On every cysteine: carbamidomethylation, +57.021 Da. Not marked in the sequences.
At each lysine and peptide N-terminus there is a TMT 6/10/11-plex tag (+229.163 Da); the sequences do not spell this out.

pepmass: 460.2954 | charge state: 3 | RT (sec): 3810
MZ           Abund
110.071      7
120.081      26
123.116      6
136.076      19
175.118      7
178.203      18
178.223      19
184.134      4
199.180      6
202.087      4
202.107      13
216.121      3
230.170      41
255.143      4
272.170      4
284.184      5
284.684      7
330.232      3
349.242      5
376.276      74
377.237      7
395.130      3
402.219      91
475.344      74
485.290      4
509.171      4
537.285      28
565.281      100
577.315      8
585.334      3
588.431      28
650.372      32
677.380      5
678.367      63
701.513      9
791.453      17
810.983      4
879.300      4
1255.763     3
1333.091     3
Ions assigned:
376.276	y1 +K
475.344	y2 +V
588.431	y3 +I
701.513	y4 +L
402.219	b2 +GD
565.281	b3 +Y
678.367	b4 +I
791.453	b5 +L
537.285	a3
650.372	a4
136.076	imm(Y)
230.170	intact tag
Match: GDYILIVK (prob. 99%)
Mods: only the fixed ones
Formula: C60[13C]8H113N11[15N]2O16
Monoisotopic mass: 1377.8637 Da
Precursor error: +0.5 ppm
Intensity explained: 75%
Bonds covered: 6 of 7
Source protein: Filamin-C (Flnc, Q8VHX6)
Protein positions: 2703-2710
Taxon: Mus musculus

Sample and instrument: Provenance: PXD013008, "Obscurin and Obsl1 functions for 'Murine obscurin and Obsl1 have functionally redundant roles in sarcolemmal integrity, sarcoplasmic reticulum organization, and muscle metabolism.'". Origin (species): Mus musculus. The sample: run type: fraction series; material: tibialis anterior muscle. The peptides result from digestion with trypsin. Spectra from LTQ Orbitrap Elite, fragmentation method HCD.